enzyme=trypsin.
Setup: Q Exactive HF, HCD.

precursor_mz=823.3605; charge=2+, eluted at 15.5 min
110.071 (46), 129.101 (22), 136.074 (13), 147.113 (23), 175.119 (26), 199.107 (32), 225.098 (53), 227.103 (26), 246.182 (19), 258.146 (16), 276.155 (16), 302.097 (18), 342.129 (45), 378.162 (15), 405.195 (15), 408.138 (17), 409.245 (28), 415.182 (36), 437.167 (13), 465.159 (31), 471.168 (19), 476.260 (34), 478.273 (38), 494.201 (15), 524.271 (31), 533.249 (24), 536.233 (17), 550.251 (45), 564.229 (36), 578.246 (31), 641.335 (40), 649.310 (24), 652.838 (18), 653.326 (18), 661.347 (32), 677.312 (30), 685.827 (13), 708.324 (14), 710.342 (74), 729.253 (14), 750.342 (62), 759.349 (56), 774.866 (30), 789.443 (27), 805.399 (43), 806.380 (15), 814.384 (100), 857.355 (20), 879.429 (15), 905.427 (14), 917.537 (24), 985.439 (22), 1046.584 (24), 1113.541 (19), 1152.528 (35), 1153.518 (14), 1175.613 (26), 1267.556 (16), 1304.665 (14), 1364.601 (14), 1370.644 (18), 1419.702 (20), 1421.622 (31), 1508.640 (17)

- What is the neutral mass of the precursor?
  Result 1644.706 Da; calc: (m/z − 1.00728) × 2.

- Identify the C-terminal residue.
  Arginine (R)

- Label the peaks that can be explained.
  175.119 y1+
478.273 y4+
879.429 y8+
533.249 y10++
1152.528 y11+
1267.556 y12+
1364.601 y13+
1421.622 y14+
1508.640 y15+
225.098 b2+
494.201 b5+
110.071 immonium H

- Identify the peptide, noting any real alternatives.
  #1 HSGPN[Deamidated]SADTANDGFVR (0.98)

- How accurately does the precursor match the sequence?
  theoretical_mz=823.3637; error=-3.9 ppm.

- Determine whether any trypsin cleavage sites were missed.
  Zero.

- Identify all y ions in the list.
  y1, y4, y8, y10, y11, y12, y13, y14 and y15.